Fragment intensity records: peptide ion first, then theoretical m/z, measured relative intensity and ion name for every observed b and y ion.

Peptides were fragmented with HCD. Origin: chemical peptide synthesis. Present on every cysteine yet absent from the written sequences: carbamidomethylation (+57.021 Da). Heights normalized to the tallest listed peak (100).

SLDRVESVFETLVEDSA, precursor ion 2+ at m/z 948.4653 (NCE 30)
m/z 177.087 intensité 28 y2,
m/z 201.123 intensité 11 b2,
m/z 292.114 intensité 14 y3,
m/z 316.150 intensité 2 b3,
m/z 421.157 intensité 21 y4,
m/z 443.735 intensité 5 b8^2,
m/z 472.251 intensité 8 b4,
m/z 517.269 intensité 15 b9^2,
m/z 520.225 intensité 21 y5,
m/z 571.320 intensité 11 b5,
m/z 581.791 intensité 25 b10^2,
m/z 632.314 intensité 62 b11^2,
m/z 633.309 intensité 7 y6,
m/z 688.856 intensité 10 b12^2,
m/z 700.362 intensité 41 b6,
m/z 734.357 intensité 5 y7,
m/z 738.391 intensité 4 b13^2,
m/z 787.394 intensité 17 b7,
m/z 886.463 intensité 100 b8,
m/z 1010.468 intensité 2 y9,
m/z 1033.531 intensité 50 b9,
m/z 1162.574 intensité 58 b10,
m/z 1263.622 intensité 60 b11,
m/z 1376.706 intensité 70 b12,
m/z 1475.774 intensité 54 b13,
m/z 1604.817 intensité 9 b14

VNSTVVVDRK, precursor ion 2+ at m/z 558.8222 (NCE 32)
m/z 147.113 intensité 7 y1,
m/z 214.119 intensité 57 b2,
m/z 301.151 intensité 16 b3,
m/z 303.214 intensité 28 y2,
m/z 308.692 intensité 1 y5^2,
m/z 358.227 intensité 4 y6^2,
m/z 402.198 intensité 10 b4,
m/z 408.751 intensité 6 y7^2,
m/z 418.241 intensité 16 y3,
m/z 452.267 intensité 24 y8^2,
m/z 485.769 intensité 1 b9^2,
m/z 501.267 intensité 8 b5,
m/z 509.288 intensité 33 y9^2,
m/z 517.309 intensité 44 y4,
m/z 600.335 intensité 2 b6,
m/z 616.378 intensité 100 y5,
m/z 715.446 intensité 59 y6,
m/z 814.430 intensité 1 b8,
m/z 816.494 intensité 36 y7,
m/z 903.526 intensité 77 y8,
m/z 970.532 intensité 2 b9,
m/z 1017.569 intensité 15 y9

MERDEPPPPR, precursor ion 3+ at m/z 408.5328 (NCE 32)
m/z 175.119 intensité 41 y1,
m/z 185.116 intensité 1 y3^2,
m/z 233.642 intensité 16 y4^2,
m/z 261.090 intensité 3 b2,
m/z 266.613 intensité 2 b4^2,
m/z 272.172 intensité 23 y2,
m/z 282.169 intensité 12 y5^2,
m/z 331.134 intensité 7 b5^2,
m/z 369.224 intensité 96 y3,
m/z 379.661 intensité 16 b6^2,
m/z 417.191 intensité 4 b3,
m/z 428.187 intensité 2 b7^2,
m/z 466.277 intensité 100 y4,
m/z 482.254 intensité 7 y8^2,
m/z 532.218 intensité 27 b4,
m/z 546.775 intensité 18 y9^2,
m/z 563.330 intensité 17 y5,
m/z 661.261 intensité 74 b5,
m/z 692.373 intensité 1 y6,
m/z 758.314 intensité 15 b6,
m/z 807.400 intensité 1 y7

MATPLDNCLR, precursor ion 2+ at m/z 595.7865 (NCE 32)
m/z 175.119 intensité 8 y1,
m/z 203.085 intensité 32 b2,
m/z 304.133 intensité 20 b3,
m/z 444.224 intensité 80 y7^2,
m/z 494.748 intensité 18 y8^2,
m/z 562.277 intensité 20 y4,
m/z 677.304 intensité 45 y5,
m/z 790.388 intensité 28 y6,
m/z 887.440 intensité 100 y7,
m/z 988.488 intensité 13 y8,
m/z 1059.525 intensité 8 y9

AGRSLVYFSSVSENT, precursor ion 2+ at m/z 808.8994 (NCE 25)
m/z 120.066 intensité 5 y1,
m/z 234.108 intensité 72 y2,
m/z 285.167 intensité 5 b3,
m/z 363.151 intensité 13 y3,
m/z 372.199 intensité 3 b4,
m/z 374.211 intensité 2 b7^2,
m/z 447.745 intensité 8 b8^2,
m/z 450.183 intensité 41 y4,
m/z 485.283 intensité 16 b5,
m/z 491.261 intensité 6 b9^2,
m/z 534.777 intensité 8 b10^2,
m/z 549.251 intensité 9 y5,
m/z 584.352 intensité 96 b6,
m/z 627.828 intensité 15 b12^2,
m/z 636.284 intensité 8 y6,
m/z 692.349 intensité 9 b13^2,
m/z 723.316 intensité 16 y7,
m/z 747.415 intensité 63 b7,
m/z 749.370 intensité 21 b14^2,
m/z 870.384 intensité 10 y8,
m/z 894.483 intensité 62 b8,
m/z 981.515 intensité 30 b9,
m/z 1033.447 intensité 14 y9,
m/z 1068.547 intensité 26 b10,
m/z 1132.516 intensité 2 y10,
m/z 1167.616 intensité 100 b11,
m/z 1254.648 intensité 29 b12,
m/z 1383.690 intensité 50 b13

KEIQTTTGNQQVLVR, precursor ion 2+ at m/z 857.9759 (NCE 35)
m/z 175.119 intensité 44 y1,
m/z 258.145 intensité 20 b2,
m/z 274.187 intensité 11 y2,
m/z 371.229 intensité 36 b3,
m/z 387.271 intensité 26 y3,
m/z 486.340 intensité 15 y4,
m/z 499.287 intensité 11 b4,
m/z 600.335 intensité 7 b5,
m/z 614.398 intensité 12 y5,
m/z 701.383 intensité 4 b6,
m/z 742.457 intensité 14 y6,
m/z 802.430 intensité 4 b7,
m/z 856.500 intensité 13 y7,
m/z 913.521 intensité 63 y8,
m/z 973.495 intensité 3 b9,
m/z 1014.569 intensité 64 y9,
m/z 1101.553 intensité 5 b10,
m/z 1115.617 intensité 82 y10,
m/z 1216.664 intensité 100 y11,
m/z 1229.612 intensité 3 b11,
m/z 1328.680 intensité 6 b12,
m/z 1344.723 intensité 43 y12,
m/z 1457.807 intensité 19 y13,
m/z 1586.850 intensité 3 y14

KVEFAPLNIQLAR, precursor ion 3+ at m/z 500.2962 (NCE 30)
m/z 175.119 intensité 17 y1,
m/z 228.171 intensité 2 b2,
m/z 244.153 intensité 1 y4^2,
m/z 246.156 intensité 16 y2,
m/z 288.163 intensité 3 b5^2,
m/z 300.695 intensité 6 y5^2,
m/z 336.689 intensité 13 b6^2,
m/z 357.213 intensité 4 b3,
m/z 359.240 intensité 50 y3,
m/z 450.253 intensité 2 b8^2,
m/z 462.785 intensité 5 y8^2,
m/z 487.299 intensité 84 y4,
m/z 504.282 intensité 8 b4,
m/z 506.795 intensité 1 b9^2,
m/z 575.319 intensité 100 b5,
m/z 600.383 intensité 39 y5,
m/z 672.372 intensité 10 b6,
m/z 714.426 intensité 47 y6,
m/z 785.456 intensité 25 b7,
m/z 827.510 intensité 5 y7,
m/z 899.499 intensité 30 b8,
m/z 924.562 intensité 2 y8,
m/z 1012.583 intensité 3 b9